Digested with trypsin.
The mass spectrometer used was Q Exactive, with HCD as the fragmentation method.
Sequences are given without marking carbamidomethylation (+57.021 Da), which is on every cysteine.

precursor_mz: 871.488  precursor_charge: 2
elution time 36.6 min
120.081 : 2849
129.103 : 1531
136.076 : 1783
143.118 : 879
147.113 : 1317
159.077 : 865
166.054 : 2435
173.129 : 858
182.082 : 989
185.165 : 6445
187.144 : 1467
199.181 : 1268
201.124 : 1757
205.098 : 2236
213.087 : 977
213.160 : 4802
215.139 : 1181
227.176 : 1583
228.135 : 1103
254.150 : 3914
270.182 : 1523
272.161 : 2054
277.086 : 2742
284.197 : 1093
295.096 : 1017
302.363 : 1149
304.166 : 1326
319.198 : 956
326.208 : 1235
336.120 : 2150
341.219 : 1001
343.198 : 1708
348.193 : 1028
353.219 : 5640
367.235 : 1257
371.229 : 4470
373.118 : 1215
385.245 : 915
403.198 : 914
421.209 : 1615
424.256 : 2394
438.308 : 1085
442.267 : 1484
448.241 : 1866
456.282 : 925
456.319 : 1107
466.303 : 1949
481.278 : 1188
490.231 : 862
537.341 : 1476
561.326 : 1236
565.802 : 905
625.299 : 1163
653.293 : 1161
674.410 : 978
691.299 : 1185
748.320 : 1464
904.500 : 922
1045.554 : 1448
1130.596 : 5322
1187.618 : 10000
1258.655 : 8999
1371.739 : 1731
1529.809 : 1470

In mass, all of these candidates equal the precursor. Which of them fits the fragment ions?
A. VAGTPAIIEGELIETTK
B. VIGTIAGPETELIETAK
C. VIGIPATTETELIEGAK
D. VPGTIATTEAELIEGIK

Result: B, VIGTIAGPETELIETAK. The number of matched b and y ions is 2 for A, 15 for B, 4 for C and 2 for D.

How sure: confident
Peak identities: 147.11 = y1, 319.20 = y3, 448.24 = y4, 561.33 = y5, 674.41 = y6, 904.50 = y8, 1130.60 = y10, 565.80 = y10 2+, 1187.62 = y11, 1258.66 = y12, 1371.74 = y13, 1529.81 = y15, 213.16 = b2, 270.18 = b3, 371.23 = b4, 129.10 = y1-H2O, 201.12 = y2-NH3, 353.22 = b4-H2O, 466.30 = b5-H2O, 537.34 = b6-H2O, 185.17 = a2, 159.08 = int GT, 187.14 = int TI-CO, 199.18 = int LI-CO, 215.14 = int TI, 227.18 = int LI, 254.15 = int IGT-H2O, 272.16 = int IGT, 343.20 = int GTIA, 385.25 = int IGTI